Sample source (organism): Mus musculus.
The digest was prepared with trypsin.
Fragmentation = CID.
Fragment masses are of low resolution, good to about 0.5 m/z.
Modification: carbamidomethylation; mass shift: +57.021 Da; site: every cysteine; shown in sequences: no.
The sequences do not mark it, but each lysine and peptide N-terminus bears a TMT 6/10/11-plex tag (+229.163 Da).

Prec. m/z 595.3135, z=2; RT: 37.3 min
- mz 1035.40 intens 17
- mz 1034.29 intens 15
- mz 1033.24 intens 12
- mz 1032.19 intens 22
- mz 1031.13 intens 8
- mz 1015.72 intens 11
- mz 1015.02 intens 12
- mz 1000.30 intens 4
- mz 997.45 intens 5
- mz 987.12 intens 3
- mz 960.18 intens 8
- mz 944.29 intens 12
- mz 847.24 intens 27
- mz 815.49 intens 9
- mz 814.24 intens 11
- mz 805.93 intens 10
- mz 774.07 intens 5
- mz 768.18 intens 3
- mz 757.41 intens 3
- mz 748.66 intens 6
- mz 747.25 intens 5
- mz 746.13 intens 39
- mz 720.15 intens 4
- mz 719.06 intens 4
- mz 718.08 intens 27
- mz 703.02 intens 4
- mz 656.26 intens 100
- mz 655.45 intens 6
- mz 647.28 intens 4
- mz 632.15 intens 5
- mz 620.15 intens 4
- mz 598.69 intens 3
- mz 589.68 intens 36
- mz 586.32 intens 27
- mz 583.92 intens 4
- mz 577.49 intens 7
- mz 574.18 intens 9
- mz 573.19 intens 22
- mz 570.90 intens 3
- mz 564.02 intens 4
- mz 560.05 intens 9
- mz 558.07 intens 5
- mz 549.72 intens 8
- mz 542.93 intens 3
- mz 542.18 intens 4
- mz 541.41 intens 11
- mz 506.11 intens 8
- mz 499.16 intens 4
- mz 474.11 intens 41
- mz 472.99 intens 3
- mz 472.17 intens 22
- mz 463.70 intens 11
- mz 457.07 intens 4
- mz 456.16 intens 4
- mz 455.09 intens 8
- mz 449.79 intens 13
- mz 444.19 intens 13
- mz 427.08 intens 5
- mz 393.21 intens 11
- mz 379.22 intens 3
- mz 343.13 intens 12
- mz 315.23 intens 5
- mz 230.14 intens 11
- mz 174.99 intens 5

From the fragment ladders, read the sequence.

Neutral mass 1188.612 Da (precursor m/z 595.3135, 2+).

Series: y; read from: C-terminus; start: water plus a proton (19.018):
y1 174.99: +155.97 = R
y 558.07: +383.08 = a gap, left open
y 718.08: +160.01 = C(+57.02)
y 847.24: +129.16 = E
What remains between the final y ion and the whole peptide (MH+)? 342.38 = L/I with the terminal +229.16

b fragments, read from the N-terminus, starting with one proton (1.007):
b1 343.13: +342.12 = L/I with the terminal +229.16
b2 472.17: +129.04 = E
b3 632.15: +159.98 = C(+57.02)
b4 746.13: +113.98 = N
b6 944.29: +198.16 = a gap that could be P + T, or V + V
Spacing between the final b ion and MH+ minus water: 227.32 = a gap that could be A + R, or L/I + N, or Q + V

Given the precursor mass, the b ion at 944.29 and the y ion at 174.99 break bonds that are 71.35 apart: A

Reading, N- to C-terminus: LECN<198.16>AR (unresolved stretches are given as masses). I and L are not distinguished.

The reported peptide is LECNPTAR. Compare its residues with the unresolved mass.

198.16: PT, 198.100 by calculation
The whole peptide comes to 1188.612 Da, against 1188.612 measured.

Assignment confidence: near certain
Fragment ions:
  174.99 y1
  558.07 y5
  718.08 y6
  847.24 y7
  343.13 b1
  472.17 b2
  632.15 b3
  746.13 b4
  944.29 b6
  427.08 y4-NH3
  997.45 b7-H2O
  315.23 a1
  444.19 y4 or a2
  586.32 precursor-H2O 2+
  472.99 b2 isotope
  719.06 y6 isotope
  747.25 b4 isotope